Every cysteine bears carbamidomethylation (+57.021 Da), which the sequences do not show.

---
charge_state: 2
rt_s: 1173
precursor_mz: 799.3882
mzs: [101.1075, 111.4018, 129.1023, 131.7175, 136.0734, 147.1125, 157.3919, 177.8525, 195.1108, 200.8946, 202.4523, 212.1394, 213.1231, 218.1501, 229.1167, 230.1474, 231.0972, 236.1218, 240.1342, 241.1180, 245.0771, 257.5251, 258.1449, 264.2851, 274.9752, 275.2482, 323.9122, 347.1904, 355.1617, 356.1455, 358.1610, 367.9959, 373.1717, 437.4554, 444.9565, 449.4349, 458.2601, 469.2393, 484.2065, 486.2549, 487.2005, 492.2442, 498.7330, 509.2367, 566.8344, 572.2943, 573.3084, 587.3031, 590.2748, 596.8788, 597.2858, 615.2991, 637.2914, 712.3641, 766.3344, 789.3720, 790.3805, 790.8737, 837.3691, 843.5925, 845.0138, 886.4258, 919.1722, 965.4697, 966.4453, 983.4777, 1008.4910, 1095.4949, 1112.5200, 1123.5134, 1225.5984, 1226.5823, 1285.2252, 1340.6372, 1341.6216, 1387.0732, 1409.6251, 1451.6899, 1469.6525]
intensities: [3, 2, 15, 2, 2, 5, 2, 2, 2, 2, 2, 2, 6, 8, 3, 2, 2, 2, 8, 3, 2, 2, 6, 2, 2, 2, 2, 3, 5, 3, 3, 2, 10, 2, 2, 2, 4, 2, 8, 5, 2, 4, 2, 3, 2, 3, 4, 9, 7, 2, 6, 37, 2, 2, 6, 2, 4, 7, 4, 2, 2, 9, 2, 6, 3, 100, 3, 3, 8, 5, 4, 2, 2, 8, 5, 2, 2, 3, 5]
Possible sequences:
1. KEDLEPPAQDQEAK, 99%
Formula: C67H108N18O27 | Precursor mass error: -0.8 ppm | Intensity explained: 78% | Bonds covered: 12 of 13 | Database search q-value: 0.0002 | Organism: Mus musculus | Measured neutral mass: 1596.762 Da
Fragment matches: y_9+ 983.4777, b_5+ 615.2991, y_1-H2O+ 129.1023, b_3+ 373.1717, y_8+ 886.4258, a_5+ 587.3031, y_10+ 1112.5200, b_2-H2O+ 240.1342, y_12+ 1340.6372, y_2+ 218.1501, y_5+ 590.2748, precursor-NH3++ 790.8737, b_5-H2O+ 597.2858, b_2+ 258.1449, y_9-H2O+ 965.4697, y_1+ 147.1125, b_3-H2O+ 355.1617, b_4+ 486.2549, y_13+ 1469.6525, b_10+ 1123.5134, y_11+ 1225.5984, precursor-H2O++ 790.3805, a_4+ 458.2601, y_9++ 492.2442, y_3+ 347.1904, int. EDL 358.1610, b_2-NH3+ 241.1180, y_9-NH3+ 966.4453, b_9+ 1008.4910, int. DL 229.1167, b_3-NH3+ 356.1455, int. PPAQD 509.2367, y_10-NH3+ 1095.4949, b_13+ 1451.6899, a_1+ 101.1075, int. EDLE 487.2005, int. ED 245.0771, y_7+ 789.3720, int. PPAQDQ 637.2914, b_6+ 712.3641, a_2+ 230.1474, int. PP 195.1108

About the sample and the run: The sample analysed here came from Mus musculus. For digestion, trypsin was used.